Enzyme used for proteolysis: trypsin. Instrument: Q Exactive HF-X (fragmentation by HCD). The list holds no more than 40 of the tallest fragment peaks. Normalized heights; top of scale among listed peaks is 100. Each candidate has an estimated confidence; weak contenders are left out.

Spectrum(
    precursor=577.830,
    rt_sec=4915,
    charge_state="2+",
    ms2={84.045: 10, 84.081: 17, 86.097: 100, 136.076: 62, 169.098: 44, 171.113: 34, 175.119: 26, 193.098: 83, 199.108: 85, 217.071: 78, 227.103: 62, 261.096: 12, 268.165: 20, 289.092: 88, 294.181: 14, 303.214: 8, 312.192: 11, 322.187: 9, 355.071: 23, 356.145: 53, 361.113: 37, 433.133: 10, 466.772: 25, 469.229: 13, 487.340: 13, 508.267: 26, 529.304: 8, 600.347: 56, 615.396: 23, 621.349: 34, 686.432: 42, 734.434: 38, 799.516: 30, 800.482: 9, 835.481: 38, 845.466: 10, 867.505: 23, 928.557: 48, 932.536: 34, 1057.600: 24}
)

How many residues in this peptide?
Length: 10 residues.

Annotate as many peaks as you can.
303.214 y(2) +RK, 487.340 y(4) +AL, 615.396 y(5) +Q, 686.432 y(6) +A, 799.516 y(7) +L, 928.557 y(8) +E, 1057.600 y(9) +E, 529.304 y(9)^2+, 227.103 b(2) +PE, 356.145 b(3) +E, 469.229 b(4) +L, 199.108 a(2), 84.045 Imm-E-H2O, 84.081 Imm-K-NH3, 86.097 Imm-L/I

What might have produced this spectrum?
PEELAQALRK (confidence 0.99)

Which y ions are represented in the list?
y2, y4, y5, y6, y7, y8 and y9.

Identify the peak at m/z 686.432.
The ion y(6) accounts for m/z 686.432: the last 6 residues (AQALRK), charge 1+.

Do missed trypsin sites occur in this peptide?
1, C-terminal to R9.